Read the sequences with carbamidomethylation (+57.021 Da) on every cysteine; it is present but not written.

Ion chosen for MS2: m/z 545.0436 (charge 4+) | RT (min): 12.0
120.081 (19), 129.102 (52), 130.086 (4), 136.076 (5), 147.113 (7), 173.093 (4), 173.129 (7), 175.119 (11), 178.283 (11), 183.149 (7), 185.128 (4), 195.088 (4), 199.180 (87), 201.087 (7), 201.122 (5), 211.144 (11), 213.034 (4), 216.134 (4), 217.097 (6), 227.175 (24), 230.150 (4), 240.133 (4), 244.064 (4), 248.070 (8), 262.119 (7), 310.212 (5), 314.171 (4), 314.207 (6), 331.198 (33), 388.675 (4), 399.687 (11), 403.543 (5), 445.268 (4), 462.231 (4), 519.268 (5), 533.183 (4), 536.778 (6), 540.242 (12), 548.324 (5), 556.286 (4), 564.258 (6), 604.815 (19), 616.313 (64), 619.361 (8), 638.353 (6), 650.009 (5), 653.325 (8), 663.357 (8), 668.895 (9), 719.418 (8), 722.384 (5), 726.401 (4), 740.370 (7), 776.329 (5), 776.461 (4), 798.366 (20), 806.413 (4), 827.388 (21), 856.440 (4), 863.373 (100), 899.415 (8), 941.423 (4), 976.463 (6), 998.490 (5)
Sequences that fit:
1. TKGPDAASKLPLVTPHTQCR (confidence 90%)
Chemical formula: C93H157N29O29S | Matched intensity: 13% | Cleavages seen: 9 of 19 | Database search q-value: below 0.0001 | Protein match: 26S proteasome regulatory subunit 4 (Psmc1, P62192) | Protein positions: 40-59 | Species: Mus musculus | Observed mass: 2176.145 Da | Order taken from the database: T1-K2, G3-K9, P15-H16, T17-C19
Annotated peaks: 798.366: y6 | 604.815: y10^2 | 175.119: y1 | 399.687: y6^2 | 899.415: y7 | 564.258: y4 | 650.009: y18^3 | 403.543: y10^3 | 998.490: y8 | 230.150: b2 | 556.286: y9^2 | 856.440: b9
Probable co-eluting peptide: LISCPGMPSK, 2+, precursor 545.28. Ions: 147.113: y1 | 227.175: b2 | 314.207: b3 | 331.198: y3 | 616.313: y6 | 863.373: y8 | 976.463: y9

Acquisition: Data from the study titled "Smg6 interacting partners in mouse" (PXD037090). The material is from Mus musculus. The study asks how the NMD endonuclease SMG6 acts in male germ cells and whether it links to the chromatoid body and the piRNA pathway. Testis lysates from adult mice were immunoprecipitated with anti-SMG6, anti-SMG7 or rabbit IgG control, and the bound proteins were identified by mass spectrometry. Digestion protease: trypsin. Mass spectrometer: LTQ Orbitrap Elite. Fragmentation method: HCD.